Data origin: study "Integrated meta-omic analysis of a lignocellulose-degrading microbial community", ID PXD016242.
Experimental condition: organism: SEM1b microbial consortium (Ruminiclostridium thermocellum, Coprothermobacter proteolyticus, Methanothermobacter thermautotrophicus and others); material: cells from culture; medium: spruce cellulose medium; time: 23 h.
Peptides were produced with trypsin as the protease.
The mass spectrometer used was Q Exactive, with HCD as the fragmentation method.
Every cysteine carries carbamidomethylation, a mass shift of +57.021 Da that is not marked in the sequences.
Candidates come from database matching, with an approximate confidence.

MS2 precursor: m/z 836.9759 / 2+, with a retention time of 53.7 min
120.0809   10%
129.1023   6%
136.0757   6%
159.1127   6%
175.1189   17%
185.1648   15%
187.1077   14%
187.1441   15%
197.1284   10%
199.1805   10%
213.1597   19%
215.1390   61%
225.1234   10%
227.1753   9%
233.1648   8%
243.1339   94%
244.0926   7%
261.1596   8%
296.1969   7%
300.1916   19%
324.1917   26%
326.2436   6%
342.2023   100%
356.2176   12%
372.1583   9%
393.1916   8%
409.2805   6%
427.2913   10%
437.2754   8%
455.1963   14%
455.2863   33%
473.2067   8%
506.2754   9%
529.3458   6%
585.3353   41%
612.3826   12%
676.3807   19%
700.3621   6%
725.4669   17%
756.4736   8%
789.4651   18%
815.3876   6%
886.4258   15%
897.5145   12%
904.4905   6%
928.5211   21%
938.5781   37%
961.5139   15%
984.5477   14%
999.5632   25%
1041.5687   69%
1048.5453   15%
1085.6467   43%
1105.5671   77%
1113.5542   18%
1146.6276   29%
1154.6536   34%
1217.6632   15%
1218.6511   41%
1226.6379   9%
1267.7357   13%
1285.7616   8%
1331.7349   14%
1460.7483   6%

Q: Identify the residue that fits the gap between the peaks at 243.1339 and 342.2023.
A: Gap: 99.0684 | Match: valine (V) | Residue mass: 99.0684

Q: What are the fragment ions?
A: y1 (175.1189); y3 (393.1916); y4 (506.2754); y6 (676.3807); y7 (789.4651); y8 (904.4905); y9 (961.5139); y10 (1048.5453); y11 (1105.5671); y12 (1218.6511); y13 (1331.7349); b2 (243.1339); b3 (342.2023); b4 (455.2863); y6-CH4SO (612.3826); y7-CH4SO (725.4669); y9-CH4SO (897.5145); y10-CH4SO (984.5477); y11-CH4SO (1041.5687); y12-CH4SO (1154.6536); y13-CH4SO (1267.7357); b2-H2O (225.1234); b3-H2O (324.1917); b4-H2O (437.2754); a2 (215.1390); a4 (427.2913); internal-IV-CO (185.1648); internal-IL-CO (199.1805); internal-IV (213.1597); internal-IL (227.1753); internal-IVI (326.2436)

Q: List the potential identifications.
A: EIVILGSGDIGLIM[+15.9949]AR, 0.99